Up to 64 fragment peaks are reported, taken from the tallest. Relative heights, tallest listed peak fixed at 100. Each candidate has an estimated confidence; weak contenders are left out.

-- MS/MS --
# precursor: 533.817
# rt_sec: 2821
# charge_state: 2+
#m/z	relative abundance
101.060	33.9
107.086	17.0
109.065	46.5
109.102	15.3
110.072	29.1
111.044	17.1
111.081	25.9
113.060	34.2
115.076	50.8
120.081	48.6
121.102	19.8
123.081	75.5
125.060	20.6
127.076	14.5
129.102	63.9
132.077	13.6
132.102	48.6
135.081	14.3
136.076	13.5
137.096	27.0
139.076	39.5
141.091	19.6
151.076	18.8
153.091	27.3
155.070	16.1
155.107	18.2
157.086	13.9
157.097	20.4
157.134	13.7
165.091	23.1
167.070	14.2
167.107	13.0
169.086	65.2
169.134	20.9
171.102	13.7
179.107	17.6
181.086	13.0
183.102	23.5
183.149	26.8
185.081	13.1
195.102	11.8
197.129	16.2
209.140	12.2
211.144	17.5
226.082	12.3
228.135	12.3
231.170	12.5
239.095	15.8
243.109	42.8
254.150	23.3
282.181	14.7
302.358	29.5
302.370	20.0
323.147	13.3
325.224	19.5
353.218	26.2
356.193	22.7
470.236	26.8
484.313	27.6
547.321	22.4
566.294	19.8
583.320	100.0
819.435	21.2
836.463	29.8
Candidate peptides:
- NQLNLPVGVL | 0.99
Matched intensity: 25%; Bond coverage: 6 of 9; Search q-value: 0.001; Species: Legionella pneumophila; Precursor neutral mass: 1065.619 Da; Specificity: one end was not made by the enzyme; Stretches of unproven order: N1-Q2, P6-G8
Ion assignments: 132.102 = y1; 231.170 = y2; 484.313 = y5; 243.109 = b2; 356.193 = b3; 470.236 = b4; 583.320 = b5; 836.463 = b8; 226.082 = b2-NH3; 566.294 = b5-NH3; 819.435 = b8-NH3; 254.150 = internal PVG; 353.218 = internal PVGV

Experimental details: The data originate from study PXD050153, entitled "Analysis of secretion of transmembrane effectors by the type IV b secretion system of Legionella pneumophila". Sample source (organism): Legionella pneumophila. Digestion: trypsin. Spectra from Q Exactive, fragmentation method HCD.